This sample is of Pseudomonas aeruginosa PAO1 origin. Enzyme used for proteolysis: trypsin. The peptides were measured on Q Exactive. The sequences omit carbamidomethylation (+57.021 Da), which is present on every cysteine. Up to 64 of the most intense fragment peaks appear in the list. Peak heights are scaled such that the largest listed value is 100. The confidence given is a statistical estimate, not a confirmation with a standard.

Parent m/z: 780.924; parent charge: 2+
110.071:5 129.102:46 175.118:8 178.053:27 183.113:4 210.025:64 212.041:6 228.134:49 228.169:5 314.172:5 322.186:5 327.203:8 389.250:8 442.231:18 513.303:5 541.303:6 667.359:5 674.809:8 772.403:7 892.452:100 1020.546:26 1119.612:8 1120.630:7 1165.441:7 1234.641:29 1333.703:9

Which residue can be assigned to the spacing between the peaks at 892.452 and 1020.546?
The gap is 128.094, which matches lysine (K), residue mass 128.095.

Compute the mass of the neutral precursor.
In daltons, 1559.833, from (m/z − 1.00728) × 2.

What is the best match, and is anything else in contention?
GAVVDVKPQYDITR
Certainty: 99%
Next best: none in contention

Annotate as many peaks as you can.
892.45 -> y7+, 228.13 -> b3+, 1234.64 -> y10+, 1020.55 -> y8+, 442.23 -> b5+, 1333.70 -> y11+, 175.12 -> y1+, 389.25 -> y3+, 1119.61 -> y9+, 327.20 -> b4+, 772.40 -> p-NH3++, 541.30 -> b6+, 314.17 -> int. VVD, 667.36 -> y11++, 513.30 -> a6+, 228.17 -> int. VK

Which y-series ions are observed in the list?
y1, y3, y7, y8, y9, y10 and y11.

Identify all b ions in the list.
b3, b4, b5 and b6.

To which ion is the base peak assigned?
It is y7+ at m/z 892.452: the last 7 residues (PQYDITR), charge 1+.

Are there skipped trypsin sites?
None present.